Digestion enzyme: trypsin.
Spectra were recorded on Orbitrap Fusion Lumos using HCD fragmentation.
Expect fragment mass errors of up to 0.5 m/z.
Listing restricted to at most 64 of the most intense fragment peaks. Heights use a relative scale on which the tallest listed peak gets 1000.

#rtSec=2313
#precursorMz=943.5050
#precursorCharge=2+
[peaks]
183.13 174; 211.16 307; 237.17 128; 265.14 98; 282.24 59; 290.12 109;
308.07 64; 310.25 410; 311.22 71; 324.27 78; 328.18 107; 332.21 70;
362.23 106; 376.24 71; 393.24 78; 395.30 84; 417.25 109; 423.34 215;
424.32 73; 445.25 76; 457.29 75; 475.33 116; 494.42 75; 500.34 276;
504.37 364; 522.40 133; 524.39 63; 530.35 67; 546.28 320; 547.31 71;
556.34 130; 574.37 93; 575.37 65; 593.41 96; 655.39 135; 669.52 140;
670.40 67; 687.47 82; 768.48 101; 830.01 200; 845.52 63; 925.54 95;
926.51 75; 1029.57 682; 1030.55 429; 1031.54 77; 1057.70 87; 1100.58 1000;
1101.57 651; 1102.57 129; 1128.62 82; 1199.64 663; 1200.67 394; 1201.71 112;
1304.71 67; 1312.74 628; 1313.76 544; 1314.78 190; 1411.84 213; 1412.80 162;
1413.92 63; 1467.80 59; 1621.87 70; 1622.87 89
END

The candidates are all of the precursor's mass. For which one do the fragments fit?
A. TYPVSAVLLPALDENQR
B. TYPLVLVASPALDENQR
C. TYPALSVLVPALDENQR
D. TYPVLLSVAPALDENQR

B, TYPLVLVASPALDENQR. b and y ions matched: 7 for A, 14 for B, 7 for C and 11 for D.

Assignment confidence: high
Peaks accounted for:
1100.58 → y10+
1029.57 → y9+
1199.64 → y11+
1101.57 → y10+ iso1
1312.74 → y12+
1313.76 → y12+ iso1
1030.55 → y9+ iso1
1200.67 → y11+ iso1
546.28 → y4+
1411.84 → y13+
1412.80 → y13+ iso1
669.52 → b6-H2O+
556.34 → b5-H2O+
237.17 → a2+
475.33 → b4+
417.25 → y3+
362.23 → b3+
768.48 → b7-H2O+
265.14 → b2+
925.54 → y8-NH3+
574.37 → b5+
687.47 → b6+
457.29 → b4-H2O+
547.31 → y4+ iso1
1621.87 → y15+
845.52 → y7+